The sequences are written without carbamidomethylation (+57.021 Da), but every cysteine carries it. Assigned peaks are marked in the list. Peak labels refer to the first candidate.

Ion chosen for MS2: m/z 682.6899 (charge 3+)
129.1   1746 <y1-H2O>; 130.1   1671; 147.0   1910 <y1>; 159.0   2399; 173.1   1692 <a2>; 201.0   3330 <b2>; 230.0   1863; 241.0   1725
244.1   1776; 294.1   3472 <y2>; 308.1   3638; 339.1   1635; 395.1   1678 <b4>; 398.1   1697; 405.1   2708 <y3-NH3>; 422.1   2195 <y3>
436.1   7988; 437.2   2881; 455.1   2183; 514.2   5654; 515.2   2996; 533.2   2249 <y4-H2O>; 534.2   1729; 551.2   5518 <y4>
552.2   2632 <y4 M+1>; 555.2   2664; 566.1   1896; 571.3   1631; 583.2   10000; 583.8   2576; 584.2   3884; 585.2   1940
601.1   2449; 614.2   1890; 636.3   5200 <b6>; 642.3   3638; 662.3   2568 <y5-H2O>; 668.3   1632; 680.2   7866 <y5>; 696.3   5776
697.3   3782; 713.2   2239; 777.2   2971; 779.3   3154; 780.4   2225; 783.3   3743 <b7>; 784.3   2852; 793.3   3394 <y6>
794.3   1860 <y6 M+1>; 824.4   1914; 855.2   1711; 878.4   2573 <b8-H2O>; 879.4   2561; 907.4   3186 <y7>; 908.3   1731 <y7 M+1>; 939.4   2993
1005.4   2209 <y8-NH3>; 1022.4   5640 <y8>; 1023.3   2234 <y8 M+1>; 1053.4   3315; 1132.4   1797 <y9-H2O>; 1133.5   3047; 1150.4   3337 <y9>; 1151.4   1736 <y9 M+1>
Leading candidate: LSPPIQFLQDNLEEQFK (confidence 99%)
Modifications: none | Mass error: +0.4 ppm | Share of listed intensity explained: 41% | Backbone bonds with an ion: 13 of 16 | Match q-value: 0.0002 | Protein match: 1-deoxy-D-xylulose-5-phosphate synthase (dxs, Q10ZY2) | Position in protein: 194-210

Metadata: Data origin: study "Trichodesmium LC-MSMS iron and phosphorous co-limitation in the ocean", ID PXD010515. The sample was prepared from Trichodesmium erythraeum IMS101. The sample: strain: IMS101. enzyme=trypsin. The mass spectrometer used for acquisition was Orbitrap Fusion. Fragments were measured at unit resolution, so match them within 0.5 m/z.